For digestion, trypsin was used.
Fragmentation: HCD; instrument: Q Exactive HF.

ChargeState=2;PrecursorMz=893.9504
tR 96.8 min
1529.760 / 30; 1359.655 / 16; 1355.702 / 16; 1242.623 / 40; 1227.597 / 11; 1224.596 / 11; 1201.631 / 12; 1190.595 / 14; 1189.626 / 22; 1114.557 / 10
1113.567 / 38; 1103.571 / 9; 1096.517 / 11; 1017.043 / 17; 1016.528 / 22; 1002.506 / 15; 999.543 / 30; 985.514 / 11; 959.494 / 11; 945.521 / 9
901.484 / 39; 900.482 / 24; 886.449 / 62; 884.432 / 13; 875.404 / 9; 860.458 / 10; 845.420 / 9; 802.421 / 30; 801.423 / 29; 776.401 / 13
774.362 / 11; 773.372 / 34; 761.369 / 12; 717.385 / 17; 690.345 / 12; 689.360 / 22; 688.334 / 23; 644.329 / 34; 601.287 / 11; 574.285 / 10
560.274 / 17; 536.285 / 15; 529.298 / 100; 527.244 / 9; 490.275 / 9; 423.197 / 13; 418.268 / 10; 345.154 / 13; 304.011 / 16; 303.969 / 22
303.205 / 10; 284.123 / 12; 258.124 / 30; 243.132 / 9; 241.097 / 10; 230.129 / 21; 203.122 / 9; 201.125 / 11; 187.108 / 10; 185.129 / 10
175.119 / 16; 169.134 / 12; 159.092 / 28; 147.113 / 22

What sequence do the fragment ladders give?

Charge 2+ and m/z 893.9504 put the neutral mass of the precursor at 1785.886 Da.

The y ladder begins at 19.018 (water plus a proton) and is read from the C-terminus:
y1 147.113: +128.095 = K
y 303.205: +156.092 = possibly R, or G + V
y 529.298: +226.093 = possibly E + P
y 644.329: +115.031 = D
y 773.372: +129.043 = E
y 886.449: +113.077 = L/I
y 999.543: +113.094 = L/I
y 1113.567: +114.024 = N
y 1242.623: +129.056 = E
y 1355.702: +113.079 = L/I
y 1529.760: +174.058 = tentatively S + S
Gap between the last y ion and the whole peptide (MH+): 257.13 = possibly A + W, or E + K, or R + T

b-ion series, N-terminus onward, starting at 1.007 (a proton):
b2 258.124: +257.117 = possibly A + W, or E + Q
b3 345.154: +87.030 = S

Across the two ladders, b 345.154 to the complement of y 1355.702: 87.04 = S

What the steps support is [257.117]SSLENLLED[226.093][156.092]K; they leave the rest open. Any L could be I.

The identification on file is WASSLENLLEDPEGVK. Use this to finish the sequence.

257.117 = WA (calculated 257.116)
226.093 = PE (calculated 226.095)
156.092 = GV (calculated 156.090)
Its calculated mass is 1785.878 Da, and the precursor gives 1785.886.

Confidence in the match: 0.99
Ions assigned: y1 147.113, W immonium 159.092, int SL 201.125, a2 230.129, int LE 243.132, b2 258.124, int PEG 284.123, y3 303.205, b3 345.154, y5 529.298, y6 644.329, y7 773.372, b8-NH3 884.432, y8 886.449, y9 999.543, y10 1113.567, y11-H2O 1224.596, y11 1242.623, y12 1355.702, y14 1529.760